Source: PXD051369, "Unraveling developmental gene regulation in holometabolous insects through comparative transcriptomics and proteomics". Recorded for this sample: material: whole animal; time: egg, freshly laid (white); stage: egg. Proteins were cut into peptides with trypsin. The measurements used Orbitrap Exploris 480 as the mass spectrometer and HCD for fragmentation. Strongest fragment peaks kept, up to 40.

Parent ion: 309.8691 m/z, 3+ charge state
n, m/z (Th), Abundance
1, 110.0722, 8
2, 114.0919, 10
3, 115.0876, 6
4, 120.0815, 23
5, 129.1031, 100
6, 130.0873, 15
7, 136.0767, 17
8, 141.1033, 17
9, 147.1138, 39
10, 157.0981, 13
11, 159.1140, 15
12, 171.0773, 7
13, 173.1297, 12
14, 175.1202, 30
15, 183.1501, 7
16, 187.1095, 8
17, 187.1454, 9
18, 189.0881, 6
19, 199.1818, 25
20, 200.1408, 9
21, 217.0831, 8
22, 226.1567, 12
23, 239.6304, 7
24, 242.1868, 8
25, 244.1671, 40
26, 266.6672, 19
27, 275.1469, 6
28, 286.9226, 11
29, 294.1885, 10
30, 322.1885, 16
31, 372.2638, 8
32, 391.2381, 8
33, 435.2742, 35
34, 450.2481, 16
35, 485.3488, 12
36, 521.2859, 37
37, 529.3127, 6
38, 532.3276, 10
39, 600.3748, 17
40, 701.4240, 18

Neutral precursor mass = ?
From (m/z − 1.00728) × 3 we get 926.585 Da.

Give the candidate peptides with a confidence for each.
LITDLKPK
Match confidence: 0.99

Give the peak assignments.
* 129.1031 = y1-H2O+
* 130.0873 = y1-NH3+
* 147.1138 = y1+
* 199.1818 = a2+
* 226.1567 = y2-H2O+
* 244.1671 = y2+
* 372.2638 = y3+
* 485.3488 = y4+
* 600.3748 = y5+
* 701.4240 = y6+